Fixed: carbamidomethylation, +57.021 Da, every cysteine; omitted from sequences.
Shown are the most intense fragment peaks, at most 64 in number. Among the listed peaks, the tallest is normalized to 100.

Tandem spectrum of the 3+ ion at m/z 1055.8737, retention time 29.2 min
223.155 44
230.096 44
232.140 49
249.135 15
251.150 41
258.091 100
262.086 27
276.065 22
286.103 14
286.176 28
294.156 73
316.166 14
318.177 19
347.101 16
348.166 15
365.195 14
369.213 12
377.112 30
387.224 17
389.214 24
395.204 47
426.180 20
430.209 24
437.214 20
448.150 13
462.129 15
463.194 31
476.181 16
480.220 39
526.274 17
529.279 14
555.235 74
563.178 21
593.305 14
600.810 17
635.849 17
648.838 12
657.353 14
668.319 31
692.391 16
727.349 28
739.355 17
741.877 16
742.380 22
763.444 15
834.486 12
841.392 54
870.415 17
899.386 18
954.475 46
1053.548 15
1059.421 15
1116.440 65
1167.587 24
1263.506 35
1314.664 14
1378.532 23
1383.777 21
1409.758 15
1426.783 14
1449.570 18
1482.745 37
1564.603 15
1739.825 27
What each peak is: 294.156 (b2) | 316.166 (PAF internal) | 318.177 (y3) | 365.195 (b3) | 389.214 (y4) | 426.180 (PCPA internal) | 430.209 (PAFN internal) | 480.220 (b4) | 526.274 (y5) | 529.279 (PAFNV internal) | 593.305 (b5) | 600.810 (b11++) | 648.838 (b12-NH3++) | 657.353 (b12++) | 727.349 (y8) | 741.877 (y15++) | 742.380 (y15++ M+1) | 841.392 (y9) | 870.415 (y17++) | 954.475 (y10) | 1053.548 (y11) | 1167.587 (y12) | 1314.664 (y13) | 1409.758 (b13-NH3) | 1426.783 (b13) | 1482.745 (y15) | 1739.825 (y17)
Call: (+43.01)-HIADLAGHKDVILPCPAFNVINGGSHAGNK
Certainty: 45%
Alternatives: -
Observed mass: 3164.599 Da

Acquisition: Digestion was done with trypsin. Setup: Q Exactive, HCD.